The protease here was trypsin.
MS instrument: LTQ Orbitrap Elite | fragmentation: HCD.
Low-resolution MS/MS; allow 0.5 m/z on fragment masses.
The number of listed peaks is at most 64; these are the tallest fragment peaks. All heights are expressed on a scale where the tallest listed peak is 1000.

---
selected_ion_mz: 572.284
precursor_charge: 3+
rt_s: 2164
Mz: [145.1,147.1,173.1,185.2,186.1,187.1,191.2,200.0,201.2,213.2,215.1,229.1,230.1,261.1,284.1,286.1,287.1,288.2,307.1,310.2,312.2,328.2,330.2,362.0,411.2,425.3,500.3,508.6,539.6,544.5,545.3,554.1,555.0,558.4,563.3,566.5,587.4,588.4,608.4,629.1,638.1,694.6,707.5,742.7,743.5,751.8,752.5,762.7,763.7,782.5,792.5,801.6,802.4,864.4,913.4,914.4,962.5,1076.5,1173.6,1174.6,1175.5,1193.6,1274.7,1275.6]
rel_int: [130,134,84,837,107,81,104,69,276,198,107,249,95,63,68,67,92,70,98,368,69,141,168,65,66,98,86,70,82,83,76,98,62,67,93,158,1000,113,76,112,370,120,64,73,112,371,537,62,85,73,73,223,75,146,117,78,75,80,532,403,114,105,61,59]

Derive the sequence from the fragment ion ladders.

The precursor's neutral mass is 1713.830 Da, given m/z 572.284 and charge 3+.

y ladder, read from the C-terminal end, beginning with water plus a proton (19.018):
y1 147.1: +128.1 = K/Q
y2 310.2: +163.1 = Y
y3 425.3: +115.1 = D
y? 782.5: +357.2 = a stretch that the mass alone does not identify
y? 913.4: +130.9 = M
y? 1076.5: +163.1 = Y
y? 1173.6: +97.1 = P
y? 1274.7: +101.1 = T
Last y -> MH+ (whole peptide): 440.1 = a stretch that the mass alone does not identify

The b ladder begins at 1.007 (a proton) and is read from the N-terminus:
b2 213.2: +212.2 = tentatively D + P, or L/I + V, order unknown
b3 328.2: +115.0 = D
b? 802.4: +474.2 = a stretch that the mass alone does not identify

Between the cleavages of b 328.2 and y 1274.7, by the precursor mass: 112.9 = L/I

Combined: <212.2>DLTPYM<357.2>DY(K/Q). These steps give only the mass of each gap. Mass does not tell L from I, so L stands for either.

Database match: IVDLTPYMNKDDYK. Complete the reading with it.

Gap 212.2 -> IV (212.152)
Gap 357.2 -> NKD (357.165)
The whole peptide comes to 1713.828 Da, against 1713.830 measured.

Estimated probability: 99%
Peak labels: y(9)++ (587.4), a(2) (185.2), y(9) (1173.6), y(9) 13C (1174.6), y(12)++ (751.8), y(10)++ (638.1), y(2) (310.2), y(13)++ (801.6), b(2) (213.2), prec-H2O+++ (566.5), b(3) (328.2), y(1) (147.1), y(11)++ or b(12)-H2O++ (694.6), y(7) (913.4), y(3) (425.3), y(8) (1076.5), y(7) 13C (914.4), b(7) (802.4), y(6) (782.5), y(13)-H2O++ (792.5), y(10) (1274.7), y(10) 13C (1275.6)